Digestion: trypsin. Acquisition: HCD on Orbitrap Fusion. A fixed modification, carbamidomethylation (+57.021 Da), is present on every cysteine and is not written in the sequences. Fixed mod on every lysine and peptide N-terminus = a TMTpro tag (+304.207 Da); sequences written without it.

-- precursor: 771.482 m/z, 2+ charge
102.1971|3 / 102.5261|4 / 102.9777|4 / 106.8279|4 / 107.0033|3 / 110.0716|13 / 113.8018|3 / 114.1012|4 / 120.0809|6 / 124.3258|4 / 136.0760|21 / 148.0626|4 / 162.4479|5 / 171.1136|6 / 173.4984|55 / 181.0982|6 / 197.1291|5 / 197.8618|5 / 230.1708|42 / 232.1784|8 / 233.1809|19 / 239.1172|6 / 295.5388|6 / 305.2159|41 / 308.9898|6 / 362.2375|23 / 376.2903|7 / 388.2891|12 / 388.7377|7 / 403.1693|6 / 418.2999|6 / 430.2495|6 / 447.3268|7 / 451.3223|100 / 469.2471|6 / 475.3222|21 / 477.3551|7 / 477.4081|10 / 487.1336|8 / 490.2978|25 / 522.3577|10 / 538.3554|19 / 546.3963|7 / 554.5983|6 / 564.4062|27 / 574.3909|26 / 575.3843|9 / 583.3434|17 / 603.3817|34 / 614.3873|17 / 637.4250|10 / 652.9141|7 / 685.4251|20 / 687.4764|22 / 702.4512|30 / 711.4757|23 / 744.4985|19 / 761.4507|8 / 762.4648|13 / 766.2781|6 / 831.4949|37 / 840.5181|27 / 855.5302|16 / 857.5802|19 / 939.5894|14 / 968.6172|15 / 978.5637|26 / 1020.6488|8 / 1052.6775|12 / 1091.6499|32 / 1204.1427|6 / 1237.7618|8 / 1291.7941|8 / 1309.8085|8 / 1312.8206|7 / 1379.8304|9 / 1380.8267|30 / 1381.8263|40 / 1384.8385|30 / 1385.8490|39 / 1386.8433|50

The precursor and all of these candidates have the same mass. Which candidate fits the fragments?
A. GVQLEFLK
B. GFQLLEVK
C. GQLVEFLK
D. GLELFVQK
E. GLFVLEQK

GQLVEFLK, labeled C.

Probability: 99%
Annotation: y1 (451.32) | cleaved tag (305.22) | b5 (831.49) | b3 (603.38) | b7 (1091.65) | b4 (702.45) | y4 (840.52) | y2 (564.41) | b6 (978.56) | b2 (490.30) | b1 (362.24) | y3 (711.48) | b4-NH3 (685.43) | y5 (939.59) | y6 (1052.68) | a3 (575.38) | y2-H2O (546.40) | imm F (120.08)
Looks chimeric with: GLVLGIYAK [z=2] - b2 (475.32) | y2 (522.36) | b3 (574.39) | b4 (687.48) | b5 (744.50) | y5 (855.53) | b6 (857.58) | y6 (968.62) | b7 (1020.65)